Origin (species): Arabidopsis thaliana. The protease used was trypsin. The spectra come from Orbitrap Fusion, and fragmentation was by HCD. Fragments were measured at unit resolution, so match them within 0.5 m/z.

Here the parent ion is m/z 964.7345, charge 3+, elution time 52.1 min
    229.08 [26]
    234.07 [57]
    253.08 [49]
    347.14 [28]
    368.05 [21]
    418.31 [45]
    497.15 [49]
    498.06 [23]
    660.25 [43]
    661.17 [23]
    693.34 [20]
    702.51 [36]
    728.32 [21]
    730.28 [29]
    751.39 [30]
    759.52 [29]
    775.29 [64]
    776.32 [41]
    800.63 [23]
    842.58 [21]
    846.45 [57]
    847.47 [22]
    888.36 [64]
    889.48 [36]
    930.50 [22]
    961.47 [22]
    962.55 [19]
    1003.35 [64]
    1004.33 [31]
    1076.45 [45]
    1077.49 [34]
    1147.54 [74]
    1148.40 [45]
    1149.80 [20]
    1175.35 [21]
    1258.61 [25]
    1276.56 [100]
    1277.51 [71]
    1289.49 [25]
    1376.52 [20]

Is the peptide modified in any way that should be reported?
Nope.

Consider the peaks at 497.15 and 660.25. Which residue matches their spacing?
Taking the difference yields 163.10, in agreement with tyrosine (Y), residue mass 163.06.

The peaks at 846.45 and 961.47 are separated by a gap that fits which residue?
With a residue mass of 115.03, aspartate (D) matches the gap of 115.02.

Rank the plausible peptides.
DHDEYDLDGDNNNVEADDGEELAISK 0.99

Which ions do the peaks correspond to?
234.07 y(2)
347.14 y(3)
418.31 y(4)
846.45 y(8)
961.47 y(9)
1076.45 y(10)
1147.54 y(11)
1276.56 y(12)
253.08 b(2)
368.05 b(3)
497.15 b(4)
660.25 b(5)
775.29 b(6)
888.36 b(7)
1003.35 b(8)
1175.35 b(10)
1289.49 b(11)
702.51 b(12)++
759.52 b(13)++
1258.61 y(12)-H2O
693.34 b(12)-H2O++
661.17 b(5) 13C
776.32 b(6) 13C
847.47 y(8) 13C
889.48 b(7) 13C
1004.33 b(8) 13C
1077.49 y(10) 13C
1148.40 y(11) 13C
1277.51 y(12) 13C

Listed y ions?
y2, y3, y4, y8, y9, y10, y11 and y12.

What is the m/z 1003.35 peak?
m/z: 1003.35 | Ion: b(8) | Description: the first 8 residues (DHDEYDLD), charge 1+

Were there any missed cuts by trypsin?
Missed cleavages: none.

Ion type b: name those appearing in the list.
b2, b3, b4, b5, b6, b7, b8, b10, b11, b12 and b13.